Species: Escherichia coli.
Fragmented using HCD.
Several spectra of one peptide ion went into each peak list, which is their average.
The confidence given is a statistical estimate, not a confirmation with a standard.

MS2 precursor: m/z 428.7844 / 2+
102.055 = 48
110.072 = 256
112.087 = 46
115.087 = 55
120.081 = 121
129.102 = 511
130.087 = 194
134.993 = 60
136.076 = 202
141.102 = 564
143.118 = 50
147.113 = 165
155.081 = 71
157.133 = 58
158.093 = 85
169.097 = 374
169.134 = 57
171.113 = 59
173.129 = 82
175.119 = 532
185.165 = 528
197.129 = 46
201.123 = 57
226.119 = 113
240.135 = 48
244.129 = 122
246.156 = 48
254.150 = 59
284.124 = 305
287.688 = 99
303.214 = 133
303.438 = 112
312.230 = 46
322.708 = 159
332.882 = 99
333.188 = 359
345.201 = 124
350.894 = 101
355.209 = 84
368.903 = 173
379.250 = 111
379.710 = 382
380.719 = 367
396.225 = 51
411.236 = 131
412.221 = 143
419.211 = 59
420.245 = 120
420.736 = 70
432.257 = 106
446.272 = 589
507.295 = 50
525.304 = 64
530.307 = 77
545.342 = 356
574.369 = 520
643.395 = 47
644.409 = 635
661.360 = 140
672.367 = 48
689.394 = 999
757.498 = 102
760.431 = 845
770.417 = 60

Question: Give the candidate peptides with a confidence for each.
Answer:
1) VLVIEKR, high

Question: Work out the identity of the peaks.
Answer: {"102.055": "imm. E", "112.087": "imm. R-NH3", "158.093": "y1-NH3", "175.119": "y1", "185.165": "a2", "303.214": "y2", "312.230": "b3", "322.708": "y5++", "379.250": "y6++", "432.257": "y3", "545.342": "y4", "644.409": "y5", "757.498": "y6"}

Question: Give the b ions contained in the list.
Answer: b3.

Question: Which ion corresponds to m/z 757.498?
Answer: That's y6 at m/z 757.498, in other words the last 6 residues (LVIEKR), charge 1+.